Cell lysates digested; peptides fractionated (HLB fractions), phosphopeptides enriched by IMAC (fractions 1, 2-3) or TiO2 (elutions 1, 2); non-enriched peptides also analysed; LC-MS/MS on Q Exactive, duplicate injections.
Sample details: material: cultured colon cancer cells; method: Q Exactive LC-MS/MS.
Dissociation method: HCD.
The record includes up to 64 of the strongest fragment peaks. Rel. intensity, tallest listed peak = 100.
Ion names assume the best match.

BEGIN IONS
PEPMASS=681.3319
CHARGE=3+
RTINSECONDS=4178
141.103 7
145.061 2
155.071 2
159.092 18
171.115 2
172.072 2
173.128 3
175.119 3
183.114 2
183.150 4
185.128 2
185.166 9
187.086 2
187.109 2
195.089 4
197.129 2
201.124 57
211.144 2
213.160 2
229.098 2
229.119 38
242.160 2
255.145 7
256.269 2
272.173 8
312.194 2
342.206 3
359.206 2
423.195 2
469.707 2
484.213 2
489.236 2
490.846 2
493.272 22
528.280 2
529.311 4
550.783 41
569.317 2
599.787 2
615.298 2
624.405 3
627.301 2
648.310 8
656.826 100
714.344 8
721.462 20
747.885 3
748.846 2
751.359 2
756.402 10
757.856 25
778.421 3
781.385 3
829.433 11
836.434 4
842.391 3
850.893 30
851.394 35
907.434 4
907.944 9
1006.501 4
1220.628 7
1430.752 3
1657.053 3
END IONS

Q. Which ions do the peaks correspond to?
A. 159.092 immonium W, 171.115 GI internal, 175.119 y1, 201.124 a2, 229.119 b2, 255.145 y2-NH3, 272.173 y2, 342.206 b3, 359.206 y3, 484.213 PDDR internal, 493.272 y9(2+), 528.280 b4, 529.311 y5, 550.783 y10(2+), 599.787 y11-NH3(2+), 648.310 y12-NH3(2+), 656.826 y12(2+), 714.344 y13(2+), 748.846 y14-H2O(2+), 757.856 y14(2+), 829.433 y8, 842.391 b15(2+), 850.893 y15(2+), 851.394 y15(2+)+i, 907.434 y16(2+)

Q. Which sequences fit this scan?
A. DLLWSDPDDRGGWGISPR
Posterior probability: 99%

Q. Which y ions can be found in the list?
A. y1, y2, y3, y5, y8, y9, y10, y12, y13, y14, y15 and y16.

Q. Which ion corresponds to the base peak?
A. m/z 656.826: y12(2+), the last 12 residues (PDDRGGWGISPR), charge 2+.

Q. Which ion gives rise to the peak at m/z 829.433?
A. The ion y8 accounts for m/z 829.433: the last 8 residues (GGWGISPR), charge 1+.

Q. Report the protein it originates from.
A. Serine/threonine-protein phosphatase 2A catalytic subunit alpha isoform (PPP2CA, P67775), residues 197 to 214; it is shared, with other genes numbering 1.